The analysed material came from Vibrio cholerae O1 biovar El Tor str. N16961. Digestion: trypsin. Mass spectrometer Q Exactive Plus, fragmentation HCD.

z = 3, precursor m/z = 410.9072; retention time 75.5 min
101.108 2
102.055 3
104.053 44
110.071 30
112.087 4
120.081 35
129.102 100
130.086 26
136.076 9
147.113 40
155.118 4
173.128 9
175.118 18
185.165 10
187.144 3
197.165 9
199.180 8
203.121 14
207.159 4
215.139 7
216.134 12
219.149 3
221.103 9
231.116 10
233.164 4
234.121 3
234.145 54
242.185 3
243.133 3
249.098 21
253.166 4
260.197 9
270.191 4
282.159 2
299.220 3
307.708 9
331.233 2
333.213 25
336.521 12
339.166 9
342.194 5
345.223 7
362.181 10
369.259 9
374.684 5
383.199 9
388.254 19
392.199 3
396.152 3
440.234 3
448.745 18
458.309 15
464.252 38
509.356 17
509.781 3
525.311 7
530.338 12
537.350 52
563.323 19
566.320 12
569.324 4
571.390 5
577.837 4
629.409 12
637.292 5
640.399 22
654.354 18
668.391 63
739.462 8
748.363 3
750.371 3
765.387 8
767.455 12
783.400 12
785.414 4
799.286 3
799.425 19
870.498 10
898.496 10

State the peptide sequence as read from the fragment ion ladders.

A neutral mass of 1229.700 Da follows from the precursor at m/z 410.9072 with charge 3+.

Beginning at water plus a proton (19.018), read the y ions from the C-terminus:
y1 147.113: +128.095 = K
y2 234.145: +87.032 = S
y3 333.213: +99.068 = V
y4 464.252: +131.039 = M
y5 563.323: +99.071 = V
y7 765.387: +202.064 = maybe A + M, or C + V, or D + S; order not shown
Last y -> MH+ (whole peptide): 465.32 = an unread stretch

Series: b; read from: N-terminus; start: a proton (1.007):
b? 369.259: +368.252 = an unread stretch
b? 537.350: +168.091 = maybe A + P; order not shown
b? 668.391: +131.041 = M
b? 767.455: +99.064 = V
b? 898.496: +131.041 = M
MH+ less water exceeds the last b ion by 314.20, corresponding to an unread stretch

b 369.259 plus y 765.387 differs from the neutral mass plus two protons by 97.07 = P
b 537.350 plus y 765.387 differs from the neutral mass plus two protons by 71.02 = A

Partial sequence: [368.252 Da]PAMVMVSK.

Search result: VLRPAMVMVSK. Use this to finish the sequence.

368.252 Da is VLR, whose residues add up to 368.254.
Its calculated mass is 1229.699 Da, and the precursor gives 1229.700.

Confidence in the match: near certain, 99%
Labelled peaks: 147.113 -> y1 +K | 234.145 -> y2 +S | 333.213 -> y3 +V | 464.252 -> y4 +M | 563.323 -> y5 +V | 282.159 -> y5++ | 765.387 -> y7 +AM | 383.199 -> y7++ | 509.781 -> y9++ +RP | 566.320 -> y10++ +L | 369.259 -> b3 +VLR | 537.350 -> b5 +PA | 668.391 -> b6 +M | 767.455 -> b7 +V | 898.496 -> b8 +M | 129.102 -> y1-H2O | 130.086 -> y1-NH3 | 216.134 -> y2-H2O | 339.166 -> y6-NH3++ | 748.363 -> y7-NH3 | 374.684 -> y7-NH3++ | 185.165 -> a2 | 509.356 -> a5 | 739.462 -> a7 | 870.498 -> a8 | 203.121 -> int(MV-CO) | 231.116 -> int(MV) | 270.191 -> int(LR) | 101.108 -> immonium K | 104.053 -> immonium M | 112.087 -> immonium R-NH3